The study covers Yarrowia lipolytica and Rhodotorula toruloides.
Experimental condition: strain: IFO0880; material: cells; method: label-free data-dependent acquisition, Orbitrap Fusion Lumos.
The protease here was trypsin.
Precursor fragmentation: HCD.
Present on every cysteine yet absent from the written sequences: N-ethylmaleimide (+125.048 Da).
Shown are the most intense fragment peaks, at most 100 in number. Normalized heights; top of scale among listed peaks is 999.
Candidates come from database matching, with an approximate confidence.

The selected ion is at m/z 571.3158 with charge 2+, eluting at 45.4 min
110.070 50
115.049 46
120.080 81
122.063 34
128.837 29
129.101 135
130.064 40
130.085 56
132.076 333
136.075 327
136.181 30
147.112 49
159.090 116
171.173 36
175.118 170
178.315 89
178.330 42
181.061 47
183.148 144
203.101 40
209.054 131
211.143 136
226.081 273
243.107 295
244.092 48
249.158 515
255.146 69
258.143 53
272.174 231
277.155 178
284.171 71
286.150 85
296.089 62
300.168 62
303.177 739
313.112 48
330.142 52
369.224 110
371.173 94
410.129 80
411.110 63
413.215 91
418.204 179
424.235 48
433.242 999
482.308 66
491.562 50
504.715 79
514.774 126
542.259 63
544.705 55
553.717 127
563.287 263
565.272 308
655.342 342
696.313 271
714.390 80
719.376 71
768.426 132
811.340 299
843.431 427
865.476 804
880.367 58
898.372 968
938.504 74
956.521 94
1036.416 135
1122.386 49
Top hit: LYPILEEHK - very strong, 99%
Modified residues: none
Chemical formula: C54H84N12O15
Error: -0.8 ppm
Bond coverage: 8 of 8
Neutral mass: 1140.617 Da
Fragment assignments:
433.242  y7 2+
865.476  y7
249.158  a2
655.342  y5
136.075  Y immonium
277.155  b2
129.101  y1-H2O
768.426  y6
514.774  y8 2+
413.215  y3
719.376  internal-PILEEH
284.171  y2
542.259  y4
130.085  y1-NH3
110.070  H immonium
147.112  y1
424.235  y7-H2O 2+